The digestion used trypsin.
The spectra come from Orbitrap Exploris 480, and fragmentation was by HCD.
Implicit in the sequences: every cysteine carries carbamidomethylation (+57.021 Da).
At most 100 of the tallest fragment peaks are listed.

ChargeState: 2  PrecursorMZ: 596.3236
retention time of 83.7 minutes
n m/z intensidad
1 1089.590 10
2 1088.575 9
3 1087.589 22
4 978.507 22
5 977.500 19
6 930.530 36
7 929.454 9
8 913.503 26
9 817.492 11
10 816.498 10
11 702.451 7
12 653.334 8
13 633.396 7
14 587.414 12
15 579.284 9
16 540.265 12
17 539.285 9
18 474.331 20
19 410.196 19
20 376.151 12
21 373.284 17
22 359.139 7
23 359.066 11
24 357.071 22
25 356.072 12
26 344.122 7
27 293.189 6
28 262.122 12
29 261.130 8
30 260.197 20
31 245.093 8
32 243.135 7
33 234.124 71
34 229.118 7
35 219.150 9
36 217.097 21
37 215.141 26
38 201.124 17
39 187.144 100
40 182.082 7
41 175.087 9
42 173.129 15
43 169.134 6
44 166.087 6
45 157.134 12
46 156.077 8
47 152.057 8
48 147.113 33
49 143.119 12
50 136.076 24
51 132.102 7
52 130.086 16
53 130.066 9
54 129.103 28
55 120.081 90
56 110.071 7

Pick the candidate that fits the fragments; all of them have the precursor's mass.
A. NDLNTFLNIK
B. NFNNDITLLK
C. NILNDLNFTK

Answer: B

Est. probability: 0.99
Peak labels: {"120.081": "immonium F", "129.103": "y1-H2O", "130.086": "y1-NH3", "147.113": "y1", "234.124": "a2", "245.093": "b2-NH3", "260.197": "y2", "262.122": "b2", "344.122": "internal NND", "359.139": "b3-NH3", "373.284": "y3", "474.331": "y4", "587.414": "y5", "702.451": "y6", "816.498": "y7", "913.503": "y8-NH3", "930.530": "y8"}